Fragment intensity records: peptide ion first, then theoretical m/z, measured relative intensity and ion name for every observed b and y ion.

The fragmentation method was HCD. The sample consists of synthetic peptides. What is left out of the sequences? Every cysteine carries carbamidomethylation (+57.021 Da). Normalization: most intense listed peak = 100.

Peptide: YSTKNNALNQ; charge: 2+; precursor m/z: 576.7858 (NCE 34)
> 147.076 100 [y1]
> 251.103 21 [b2]
> 261.119 87 [y2]
> 352.150 1 [b3]
> 354.669 7 [b6++]
> 374.203 4 [y3]
> 390.188 11 [b7++]
> 480.245 2 [b4]
> 594.288 6 [b5]
> 708.331 7 [b6]
> 779.368 21 [b7]
> 801.421 3 [y7]
> 892.452 8 [b8]
> 902.469 5 [y8]
> 989.501 5 [y9]
> 1006.495 3 [b9]

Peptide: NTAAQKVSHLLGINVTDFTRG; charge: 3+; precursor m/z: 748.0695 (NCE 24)
> 216.098 50 [b2]
> 287.135 18 [b3]
> 333.188 5 [y3]
> 358.172 11 [b4]
> 469.246 34 [b9++]
> 480.257 21 [y4]
> 486.231 5 [b5]
> 525.788 70 [b10++]
> 582.330 68 [b11++]
> 595.283 18 [y5]
> 596.820 5 [y11++]
> 610.841 62 [b12++]
> 667.383 52 [b13++]
> 696.331 84 [y6]
> 713.394 7 [b7]
> 721.891 11 [y13++]
> 724.404 52 [b14++]
> 773.939 54 [b15++]
> 795.400 38 [y7]
> 814.941 7 [y15++]
> 824.462 12 [b16++]
> 878.989 14 [y16++]
> 881.976 9 [b17++]
> 909.442 93 [y8]
> 937.485 12 [b9]
> 943.018 11 [y17++]
> 978.537 29 [y18++]
> 1014.055 41 [y19++]
> 1050.569 9 [b10]
> 1079.548 100 [y10]
> 1192.632 48 [y11]
> 1305.716 9 [y12]

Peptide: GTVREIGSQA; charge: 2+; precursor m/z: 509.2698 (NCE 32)
> 159.076 13 [b2]
> 218.114 14 [y2]
> 305.146 4 [y3]
> 357.201 4 [b7++]
> 400.717 8 [b8++]
> 414.246 13 [b4]
> 543.289 37 [b5]
> 656.373 83 [b6]
> 713.394 100 [b7]
> 760.395 7 [y7]
> 800.426 74 [b8]
> 859.463 10 [y8]
> 928.485 9 [b9]

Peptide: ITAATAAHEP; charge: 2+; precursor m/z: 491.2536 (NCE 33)
> 116.071 18 [y1]
> 215.139 100 [b2]
> 245.113 3 [y2]
> 286.176 13 [b3]
> 313.151 8 [y6++]
> 348.669 1 [y7++]
> 357.213 6 [b4]
> 369.201 1 [b8++]
> 382.172 57 [y3]
> 384.188 1 [y8++]
> 434.712 4 [y9++]
> 453.209 29 [y4]
> 524.246 33 [y5]
> 529.298 1 [b6]
> 625.294 49 [y6]
> 696.331 51 [y7]
> 767.368 89 [y8]
> 866.437 3 [b9]
> 868.416 52 [y9]

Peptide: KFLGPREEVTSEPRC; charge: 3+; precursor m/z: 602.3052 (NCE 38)
> 179.048 9 [y1]
> 272.168 14 [b5++]
> 276.171 5 [b2]
> 335.150 1 [y2]
> 389.255 2 [b3]
> 432.202 100 [y3]
> 479.261 3 [b8++]
> 561.245 4 [y4]
> 648.277 14 [y5]
> 680.320 7 [y11++]
> 708.830 36 [y12++]
> 735.883 1 [b13++]
> 749.325 19 [y6]
> 765.372 66 [y13++]
> 838.907 61 [y14++]
> 848.393 10 [y7]
> 977.436 6 [y8]
> 1106.478 6 [y9]

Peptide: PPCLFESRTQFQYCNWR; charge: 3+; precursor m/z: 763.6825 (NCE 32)
> 175.119 17 [y1]
> 195.113 8 [b2]
> 355.143 12 [b3]
> 468.228 4 [b4]
> 615.296 4 [b5]
> 635.272 12 [y4]
> 744.339 12 [b6]
> 746.356 12 [b12++]
> 773.354 58 [y11++]
> 798.335 17 [y5]
> 837.876 29 [y12++]
> 911.410 88 [y13++]
> 926.394 12 [y6]
> 964.925 8 [b15++]
> 967.952 83 [y14++]
> 1047.967 96 [y15++]
> 1073.462 8 [y7]
> 1096.494 100 [y16++]

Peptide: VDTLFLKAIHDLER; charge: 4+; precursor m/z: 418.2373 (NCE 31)
> 175.119 26 [y1]
> 215.103 11 [b2]
> 304.162 5 [y2]
> 316.150 2 [b3]
> 335.169 35 [y5++]
> 391.711 6 [y6++]
> 414.572 18 [y10+++]
> 417.246 31 [y3]
> 427.230 18 [y7++]
> 452.266 19 [y11+++]
> 485.949 7 [y12+++]
> 491.277 81 [y8++]
> 524.291 15 [y13+++]
> 532.273 56 [y4]
> 547.819 62 [y9++]
> 621.354 100 [y10++]
> 669.331 61 [y5]
> 677.896 34 [y11++]
> 728.420 1 [y12++]
> 782.416 34 [y6]
> 853.453 62 [y7]
> 981.548 21 [y8]
> 1094.632 5 [y9]

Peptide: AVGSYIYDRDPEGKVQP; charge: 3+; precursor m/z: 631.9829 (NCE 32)
> 116.071 22 [y1]
> 171.113 81 [b2]
> 228.134 39 [b3]
> 244.129 17 [y2]
> 315.166 11 [b4]
> 343.198 4 [y3]
> 377.708 4 [y7++]
> 478.230 4 [b5]
> 513.272 6 [y9++]
> 528.314 9 [y5]
> 570.786 8 [y10++]
> 652.318 47 [y11++]
> 708.859 32 [y12++]
> 754.409 13 [y7]
> 776.376 9 [b14++]
> 790.391 18 [y13++]
> 825.910 4 [b15++]
> 833.907 11 [y14++]
> 862.418 100 [y15++]
> 1025.505 9 [b9]
> 1140.532 8 [b10]
> 1303.628 4 [y11]

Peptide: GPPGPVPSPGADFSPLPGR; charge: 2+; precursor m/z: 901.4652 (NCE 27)
> 155.081 27 [b2]
> 175.119 6 [y1]
> 252.134 8 [b3]
> 309.156 13 [b4]
> 329.193 14 [y3]
> 406.208 5 [b5]
> 505.277 80 [b6]
> 539.330 8 [y5]
> 626.362 5 [y6]
> 649.330 18 [y13++]
> 689.362 15 [b8]
> 747.391 7 [y15++]
> 773.430 20 [y7]
> 824.428 59 [y17++]
> 872.954 34 [y18++]
> 1029.500 11 [b12]
> 1113.569 21 [y11]
> 1200.601 7 [y12]
> 1297.654 100 [y13]
> 1473.737 6 [b16]
> 1493.775 16 [y15]
> 1550.796 14 [y16]
> 1647.849 44 [y17]

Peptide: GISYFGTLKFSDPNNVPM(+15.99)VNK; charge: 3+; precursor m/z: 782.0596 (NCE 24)
> 147.113 5 [y1]
> 171.113 20 [b2]
> 258.145 20 [b3]
> 261.156 8 [y2]
> 302.660 2 [y5++]
> 360.224 2 [y3]
> 421.208 5 [b4]
> 514.763 45 [y9++]
> 568.277 5 [b5]
> 572.277 2 [y10++]
> 604.312 100 [y5]
> 703.381 15 [y6]
> 726.346 2 [b7]
> 753.375 10 [y13++]
> 764.378 5 [b14++]
> 809.917 8 [y14++]
> 817.424 12 [y7]
> 821.399 12 [b15++]
> 839.430 2 [b8]
> 860.440 10 [y15++]
> 870.933 15 [b16++]
> 888.951 50 [y16++]
> 931.467 8 [y8]
> 962.485 50 [y17++]
> 967.525 2 [b9]
> 1028.519 25 [y9]
> 1042.511 2 [b19++]
> 1044.017 15 [y18++]
> 1087.533 35 [y19++]
> 1201.625 2 [b11]
> 1230.578 2 [y11]
> 1316.652 20 [b12]
> 1377.647 5 [y12]

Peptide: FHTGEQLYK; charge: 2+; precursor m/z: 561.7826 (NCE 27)
> 147.113 12 [y1]
> 285.135 100 [b2]
> 310.176 14 [y2]
> 350.656 2 [b6++]
> 386.182 12 [b3]
> 423.260 4 [y3]
> 488.248 59 [y8++]
> 551.319 4 [y4]
> 572.246 2 [b5]
> 680.361 2 [y5]
> 700.305 7 [b6]
> 737.383 26 [y6]
> 813.389 12 [b7]
> 838.430 98 [y7]
> 975.489 2 [y8]
> 976.452 6 [b8]